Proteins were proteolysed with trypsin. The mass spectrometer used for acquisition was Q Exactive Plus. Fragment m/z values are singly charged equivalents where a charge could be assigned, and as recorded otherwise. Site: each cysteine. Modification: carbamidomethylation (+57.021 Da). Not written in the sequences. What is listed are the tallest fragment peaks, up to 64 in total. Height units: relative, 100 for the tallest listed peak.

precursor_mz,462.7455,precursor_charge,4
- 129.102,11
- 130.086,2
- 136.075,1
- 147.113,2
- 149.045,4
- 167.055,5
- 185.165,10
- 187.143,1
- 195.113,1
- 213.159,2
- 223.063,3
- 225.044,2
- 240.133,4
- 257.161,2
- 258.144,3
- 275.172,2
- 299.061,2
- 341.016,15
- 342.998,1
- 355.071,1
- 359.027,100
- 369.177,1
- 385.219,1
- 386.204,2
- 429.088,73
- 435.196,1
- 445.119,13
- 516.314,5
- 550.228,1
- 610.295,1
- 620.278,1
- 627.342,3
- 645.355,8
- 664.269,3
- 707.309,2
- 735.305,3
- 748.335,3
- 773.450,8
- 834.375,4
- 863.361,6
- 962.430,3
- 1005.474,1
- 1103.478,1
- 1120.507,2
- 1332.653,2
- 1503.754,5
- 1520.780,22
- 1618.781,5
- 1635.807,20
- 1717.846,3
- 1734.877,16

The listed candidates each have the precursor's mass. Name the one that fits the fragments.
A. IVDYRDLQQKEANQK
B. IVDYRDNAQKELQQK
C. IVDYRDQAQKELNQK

Answer: B
Count of matched b and y ions: 7 for A, 10 for B and 7 for C.

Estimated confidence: 0.99
Assignments:
- 129.10: y1-H2O
- 130.09: y1-NH3
- 136.08: imm Y
- 147.11: y1
- 185.17: a2
- 213.16: b2
- 257.16: y2-H2O
- 258.14: y2-NH3
- 275.17: y2
- 385.22: y3-H2O
- 386.20: y3-NH3
- 435.20: DYR internal
- 516.31: y4
- 550.23: DYRD internal
- 627.34: y5-H2O
- 645.36: y5
- 773.45: y6
- 1332.65: b11
- 1503.75: y12-NH3
- 1520.78: y12
- 1618.78: y13-NH3
- 1635.81: y13
- 1717.85: y14-NH3
- 1734.88: y14